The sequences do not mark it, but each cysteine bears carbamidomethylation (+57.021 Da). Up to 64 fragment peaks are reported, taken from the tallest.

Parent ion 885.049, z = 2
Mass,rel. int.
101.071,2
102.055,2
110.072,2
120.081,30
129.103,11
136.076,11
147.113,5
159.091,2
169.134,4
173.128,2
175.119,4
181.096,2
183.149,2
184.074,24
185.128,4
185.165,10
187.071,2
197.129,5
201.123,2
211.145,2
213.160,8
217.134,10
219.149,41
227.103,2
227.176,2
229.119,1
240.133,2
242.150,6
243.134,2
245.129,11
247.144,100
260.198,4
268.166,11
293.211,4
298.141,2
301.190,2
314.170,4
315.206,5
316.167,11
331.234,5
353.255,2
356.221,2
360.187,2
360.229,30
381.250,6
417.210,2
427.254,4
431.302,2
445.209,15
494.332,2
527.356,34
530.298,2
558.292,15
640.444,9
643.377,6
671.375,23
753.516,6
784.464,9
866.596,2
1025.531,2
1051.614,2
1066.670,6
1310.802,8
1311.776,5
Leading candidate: FVIVPFAELLLPVALK (confident, 99%)
PTMs: none
Molecular formula: C90H145N17O19
Theoretical neutral mass: 1768.0903 Da
Organism: Neurospora crassa
Explained peaks: 147.113 y1, 260.198 y2, 331.234 y3, 527.356 y5, 640.444 y6, 753.516 y7, 866.596 y8, 1066.670 y10, 1310.802 y12, 247.144 b2, 360.229 b3, 129.103 y1-H2O, 219.149 a2, 169.134 int VP-CO, 183.149 int LP-CO, 185.128 int AL, 185.165 int VI-CO, 197.129 int VP, 211.145 int LP, 213.160 int VI, 217.134 int PF-CO, 227.176 int LL, 243.134 int EL, 245.129 int PF, 268.166 int PVA, 314.170 int AEL, 316.167 int PFA, 356.221 int ELL, 381.250 int LPVA, 427.254 int AELL, 445.209 int PFAE, 558.292 int PFAEL, 671.375 int PFAELL, 102.055 imm. E, 120.081 imm. F

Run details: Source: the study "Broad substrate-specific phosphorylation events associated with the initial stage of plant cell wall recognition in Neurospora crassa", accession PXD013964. Organism: Neurospora crassa. Conditions of this sample: strain: FGSC 2489; genotype: wild type; medium: Vogel's salts, pre-grown on 2% sucrose; treatment: D-galacturonic acid + L-rhamnose; dose: 1 mM each; time: 2 minute. Enzymatic digestion was performed using trypsin. These spectra were measured on Q Exactive.